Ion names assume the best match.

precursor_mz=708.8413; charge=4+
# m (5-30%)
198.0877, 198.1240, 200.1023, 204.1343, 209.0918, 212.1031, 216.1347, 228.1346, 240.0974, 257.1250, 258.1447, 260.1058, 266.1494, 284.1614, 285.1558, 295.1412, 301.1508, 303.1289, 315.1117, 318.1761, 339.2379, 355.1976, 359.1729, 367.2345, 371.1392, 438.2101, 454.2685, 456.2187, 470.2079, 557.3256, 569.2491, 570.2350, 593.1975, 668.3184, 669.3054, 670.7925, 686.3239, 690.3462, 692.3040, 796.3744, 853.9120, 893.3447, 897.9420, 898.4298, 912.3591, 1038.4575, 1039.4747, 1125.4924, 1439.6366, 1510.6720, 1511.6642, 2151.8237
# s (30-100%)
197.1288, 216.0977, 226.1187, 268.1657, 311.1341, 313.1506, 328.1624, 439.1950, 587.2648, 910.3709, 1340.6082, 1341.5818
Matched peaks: 910.3709: y8; 226.1187: int QP; 313.1506: int PQS; 268.1657: int PVA; 197.1288: int PV; 311.1341: b3-NH3; 1340.6082: y12; 439.1950: b4-NH3; 587.2648: b5; 328.1624: b3; 216.0977: int QS; 438.2101: b4-H2O; 570.2350: b5-NH3; 893.3447: y8-NH3; 355.1976: int SPVA; 198.1240: int QP-CO; 593.1975: int PGC(cam)YD; 853.9120: y16++; 1125.4924: y10; 257.1250: int QQ; 569.2491: b5-H2O; 266.1494: int SPV-H2O; 456.2187: b4; 228.1346: int VQ; 686.3239: b6; 318.1761: y3; 668.3184: b6-H2O; 796.3744: b7-H2O; 216.1347: int SK; 200.1023: b2; 1439.6366: y13; 669.3054: b6-NH3; 260.1058: int QM; 284.1614: int SPV; 303.1289: int SQS; 1038.4575: y9; 315.1117: int PGC(cam); 204.1343: y2; 367.2345: int PVAV; 359.1729: int QMV; 301.1508: y3-NH3; 1511.6642: y14 isotope; 198.0877: int QS-H2O; 670.7925: y12++; 295.1412: int PQS-H2O; 258.1447: int AVS; 1510.6720: y14
Sequence: QAQQMVQPQSPVAVSQSKPGC(cam)YDNGK - 0.99
Formula: C118H190N36O41S2
Theoretical neutral mass: 2831.3331 Da
Mass error: +1.1 ppm
Matched intensity: 85%
From protein: Fibronectin (FN1, P02751)
Organism: Homo sapiens
Measured neutral mass: 2831.336 Da

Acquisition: Taxonomy: Homo sapiens. The proteins underwent trypsin digestion. Fragmentation method: HCD.